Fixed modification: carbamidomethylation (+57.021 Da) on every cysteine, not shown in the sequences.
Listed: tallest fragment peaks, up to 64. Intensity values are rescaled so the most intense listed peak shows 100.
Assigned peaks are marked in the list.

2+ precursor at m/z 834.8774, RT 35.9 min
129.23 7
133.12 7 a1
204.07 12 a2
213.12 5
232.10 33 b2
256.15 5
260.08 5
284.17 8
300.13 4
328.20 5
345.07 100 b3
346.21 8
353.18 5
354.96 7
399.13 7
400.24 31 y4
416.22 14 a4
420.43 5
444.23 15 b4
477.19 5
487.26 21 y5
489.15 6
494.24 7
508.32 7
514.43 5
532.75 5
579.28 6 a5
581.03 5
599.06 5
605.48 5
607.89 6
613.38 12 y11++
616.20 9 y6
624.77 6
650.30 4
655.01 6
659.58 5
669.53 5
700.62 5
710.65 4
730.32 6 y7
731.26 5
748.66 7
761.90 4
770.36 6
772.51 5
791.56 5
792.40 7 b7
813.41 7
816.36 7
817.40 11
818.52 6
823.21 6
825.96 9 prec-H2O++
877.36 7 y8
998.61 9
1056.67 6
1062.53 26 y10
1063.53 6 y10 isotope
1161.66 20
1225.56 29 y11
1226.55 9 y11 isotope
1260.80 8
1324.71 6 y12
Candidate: CALVYGQM(ox)NESPGAR, firm
Precursor mass error: +0.4 ppm | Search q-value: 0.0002 | Species: Methylorubrum extorquens | Observed mass: 1667.740 Da

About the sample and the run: Organism: Methylorubrum extorquens PA1. The sample: strain: PA1; material: bacterial cells. Proteins were cut into peptides with trypsin. Instrument: Orbitrap Fusion (fragmentation by HCD). Fragment masses are of low resolution, good to about 0.5 m/z.